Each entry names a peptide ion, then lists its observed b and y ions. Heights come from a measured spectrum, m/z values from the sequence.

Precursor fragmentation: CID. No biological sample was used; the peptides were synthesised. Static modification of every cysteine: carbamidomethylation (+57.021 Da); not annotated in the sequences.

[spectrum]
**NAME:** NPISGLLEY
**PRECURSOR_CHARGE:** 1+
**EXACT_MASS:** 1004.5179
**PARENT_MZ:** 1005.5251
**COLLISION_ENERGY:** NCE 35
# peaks
311.124,1 <y2>
325.187,3 <b3>
412.219,3 <b4>
424.208,2 <y3>
469.241,3 <b5>
537.292,5 <y4>
582.325,35 <b6>
594.313,1 <y5>
681.345,12 <y6>
695.409,52 <b7>
794.429,5 <y7>
824.451,100 <b8>
891.482,12 <y8>

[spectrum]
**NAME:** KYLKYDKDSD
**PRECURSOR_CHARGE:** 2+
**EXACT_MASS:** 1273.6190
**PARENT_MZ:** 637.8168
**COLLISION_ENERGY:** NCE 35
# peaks
221.077,1 <y2>
292.166,9 <b2>
336.104,4 <y3>
348.708,4 <b5(2+)>
405.250,5 <b3>
406.221,7 <b6(2+)>
435.696,5 <y7(2+)>
464.199,36 <y4>
470.269,9 <b7(2+)>
492.238,14 <y8(2+)>
527.782,34 <b8(2+)>
533.345,17 <b4>
571.298,100 <b9(2+)>
573.769,50 <y9(2+)>
579.226,17 <y5>
696.408,18 <b5>
742.289,44 <y6>
811.435,20 <b6>
870.384,31 <y7>
939.530,13 <b7>
983.468,32 <y8>
1054.557,5 <b8>
1146.531,34 <y9>

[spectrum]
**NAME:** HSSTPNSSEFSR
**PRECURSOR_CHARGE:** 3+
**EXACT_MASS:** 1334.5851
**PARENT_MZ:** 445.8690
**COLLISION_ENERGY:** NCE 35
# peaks
156.569,1 <b3(2+)>
175.119,9 <y1>
205.113,2 <y3(2+)>
207.093,1 <b4(2+)>
225.098,3 <b2>
255.619,3 <b5(2+)>
262.151,14 <y2>
269.635,6 <y4(2+)>
312.640,11 <b6(2+)>
313.151,17 <y5(2+)>
356.156,31 <b7(2+)>
356.667,33 <y6(2+)>
399.672,17 <b8(2+)>
409.219,100 <y3>
413.178,55 <b4>
462.215,10 <y8(2+)>
464.194,26 <b9(2+)>
510.231,3 <b5>
512.738,2 <y9(2+)>
538.262,84 <y4>
556.254,2 <y10(2+)>
581.244,21 <b11(2+)>
624.274,28 <b6>
625.294,43 <y5>
711.306,11 <b7>
712.326,18 <y6>
798.338,3 <b8>
826.369,1 <y7>
923.422,1 <y8>
927.380,1 <b9>
1074.449,1 <b10>

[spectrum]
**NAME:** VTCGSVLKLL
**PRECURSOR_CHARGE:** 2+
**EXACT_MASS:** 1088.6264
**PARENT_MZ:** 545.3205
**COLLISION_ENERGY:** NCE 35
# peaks
201.123,9 <b2>
245.186,40 <y2>
293.220,1 <y5(2+)>
336.736,1 <y6(2+)>
361.154,7 <b3>
365.247,1 <y7(2+)>
373.281,39 <y3>
423.231,34 <b8(2+)>
445.262,51 <y8(2+)>
479.773,100 <b9(2+)>
486.365,28 <y4>
495.786,12 <y9(2+)>
505.208,7 <b5>
585.433,8 <y5>
604.276,10 <b6>
672.465,9 <y6>
717.360,36 <b7>
729.487,21 <y7>
845.455,77 <b8>
889.518,37 <y8>
958.539,47 <b9>
990.565,3 <y9>

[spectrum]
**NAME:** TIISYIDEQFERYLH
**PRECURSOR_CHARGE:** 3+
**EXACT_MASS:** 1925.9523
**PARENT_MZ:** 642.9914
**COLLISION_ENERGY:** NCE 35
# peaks
215.139,16 <b2>
269.161,1 <y2>
294.666,1 <y4(2+)>
328.223,4 <b3>
359.188,1 <y5(2+)>
415.255,2 <b4>
432.224,1 <y3>
432.722,1 <y6(2+)>
496.751,1 <y7(2+)>
561.272,3 <y8(2+)>
578.318,2 <b5>
588.325,1 <y4>
618.786,5 <y9(2+)>
675.328,11 <y10(2+)>
691.403,1 <b6>
717.368,1 <y5>
748.375,1 <b12(2+)>
756.859,12 <y11(2+)>
800.376,100 <y12(2+)>
806.429,1 <b7>
864.436,1 <y6>
886.449,1 <b14(2+)>
913.460,2 <y14(2+)>
935.472,1 <b8>
992.495,1 <y7>
1063.531,1 <b9>
1121.537,1 <y8>
1210.599,1 <b10>
1339.642,1 <b11>
1349.648,1 <y10>
1495.743,1 <b12>
1658.806,1 <b13>

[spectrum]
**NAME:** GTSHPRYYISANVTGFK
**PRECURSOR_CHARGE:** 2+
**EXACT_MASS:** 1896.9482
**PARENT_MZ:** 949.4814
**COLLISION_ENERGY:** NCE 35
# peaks
294.181,5 <y2>
351.203,18 <y3>
383.167,11 <b4>
412.219,1 <y8(2+)>
452.250,38 <y4>
480.220,1 <b5>
481.728,2 <b8(2+)>
538.270,4 <b9(2+)>
550.293,1 <y10(2+)>
551.319,10 <y5>
581.786,2 <b10(2+)>
617.304,11 <b11(2+)>
636.321,7 <b6>
665.362,22 <y6>
674.326,75 <b12(2+)>
709.875,16 <y12(2+)>
723.860,26 <b13(2+)>
736.399,15 <y7>
758.401,36 <y13(2+)>
774.384,25 <b14(2+)>
799.385,6 <b7>
802.894,70 <b15(2+)>
823.431,38 <y8>
826.931,30 <y14(2+)>
870.447,18 <y15(2+)>
876.429,100 <b16(2+)>
936.515,15 <y9>
962.448,12 <b8>
1075.532,50 <b9>
1099.578,8 <y10>
1162.564,7 <b10>
1233.601,25 <b11>
1262.642,10 <y11>
1347.644,23 <b12>
1418.743,26 <y12>
1446.712,35 <b13>
1515.795,22 <y13>
1547.760,13 <b14>
1604.782,15 <b15>
1751.850,6 <b16>

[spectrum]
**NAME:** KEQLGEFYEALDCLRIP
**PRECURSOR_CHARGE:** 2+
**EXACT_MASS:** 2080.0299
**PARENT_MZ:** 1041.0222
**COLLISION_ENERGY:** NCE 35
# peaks
385.256,4 <y3>
386.203,2 <b3>
479.263,1 <y8(2+)>
498.245,3 <b8(2+)>
498.340,3 <y4>
499.287,2 <b4>
556.309,3 <b5>
598.285,1 <b10(2+)>
625.316,1 <y10(2+)>
658.370,37 <y5>
685.352,8 <b6>
712.341,1 <b12(2+)>
763.371,1 <y12(2+)>
773.397,15 <y6>
792.356,1 <b13(2+)>
832.420,6 <b7>
848.424,1 <y14(2+)>
886.482,9 <y7>
912.453,3 <y15(2+)>
926.949,28 <b15(2+)>
957.519,20 <y8>
976.975,5 <y16(2+)>
983.491,100 <b16(2+)>
995.483,13 <b8>
1086.561,10 <y9>
1124.526,7 <b9>
1195.563,4 <b10>
1249.625,16 <y10>
1308.647,8 <b11>
1396.693,17 <y11>
1423.674,20 <b12>
1525.736,4 <y12>
1582.757,13 <y13>
1583.705,17 <b13>
1695.841,5 <y14>
1696.789,9 <b14>
1823.900,2 <y15>
1852.890,1 <b15>
1952.942,2 <y16>

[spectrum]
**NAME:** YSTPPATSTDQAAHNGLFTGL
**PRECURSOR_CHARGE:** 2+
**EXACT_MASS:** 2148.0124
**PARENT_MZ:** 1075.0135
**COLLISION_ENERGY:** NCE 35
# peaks
352.150,1 <b3>
437.239,9 <y4>
449.203,1 <b4>
546.256,1 <b5>
550.324,1 <y5>
564.793,1 <y11(2+)>
607.345,3 <y6>
617.293,7 <b6>
622.307,1 <y12(2+)>
672.831,6 <y13(2+)>
716.347,1 <y14(2+)>
718.341,12 <b7>
721.388,7 <y7>
771.845,2 <b15(2+)>
800.355,1 <b16(2+)>
802.389,1 <y16(2+)>
805.373,16 <b8>
850.916,10 <y17(2+)>
856.897,6 <b17(2+)>
858.447,31 <y8>
906.420,5 <b9>
929.484,21 <y9>
930.432,28 <b18(2+)>
949.966,100 <y19(2+)>
980.955,25 <b19(2+)>
993.482,4 <y20(2+)>
1000.521,37 <y10>
1009.466,15 <b20(2+)>
1021.447,14 <b10>
1128.580,19 <y11>
1149.506,5 <b11>
1220.543,5 <b12>
1243.607,17 <y12>
1291.580,6 <b13>
1344.654,20 <y13>
1428.639,11 <b14>
1431.686,49 <y14>
1532.734,31 <y15>
1542.682,8 <b15>
1599.703,3 <b16>
1603.771,9 <y16>
1700.824,21 <y17>
1712.787,23 <b17>
1797.877,10 <y18>
1859.856,3 <b18>
1898.924,1 <y19>
1985.956,1 <y20>

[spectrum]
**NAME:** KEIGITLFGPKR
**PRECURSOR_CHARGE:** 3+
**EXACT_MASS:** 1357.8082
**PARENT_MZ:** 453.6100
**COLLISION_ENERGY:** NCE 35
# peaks
152.111,1 <y2(2+)>
175.119,10 <y1>
186.118,1 <b3(2+)>
200.637,2 <y3(2+)>
229.148,5 <y4(2+)>
258.145,2 <b2>
271.171,2 <b5(2+)>
302.682,11 <y5(2+)>
303.214,6 <y2>
359.224,9 <y6(2+)>
371.229,5 <b3>
378.237,4 <b7(2+)>
400.267,13 <y3>
409.748,9 <y7(2+)>
428.250,16 <b4>
457.288,8 <y4>
466.290,6 <y8(2+)>
480.282,5 <b9(2+)>
494.801,19 <y9(2+)>
541.334,7 <b5>
551.343,46 <y10(2+)>
592.856,3 <b11(2+)>
604.357,24 <y5>
615.864,100 <y11(2+)>
642.382,11 <b6>
717.441,4 <y6>
755.466,7 <b7>
818.488,6 <y7>
902.535,1 <b8>
931.572,1 <y8>
959.556,1 <b9>
988.594,1 <y9>
1056.609,1 <b10>
1101.678,1 <y10>

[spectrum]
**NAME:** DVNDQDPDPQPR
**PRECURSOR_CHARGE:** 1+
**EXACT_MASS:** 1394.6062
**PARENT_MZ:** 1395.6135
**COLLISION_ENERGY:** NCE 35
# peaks
400.230,1 <y3>
444.173,1 <b4>
497.283,100 <y4>
572.231,1 <b5>
612.310,1 <y5>
687.258,1 <b6>
709.363,36 <y6>
784.311,1 <b7>
824.390,1 <y7>
899.338,1 <b8>
952.448,11 <y8>
996.391,1 <b9>
1067.475,1 <y9>
1124.449,1 <b10>
1181.518,1 <y10>
1221.502,1 <b11>
1280.587,15 <y11>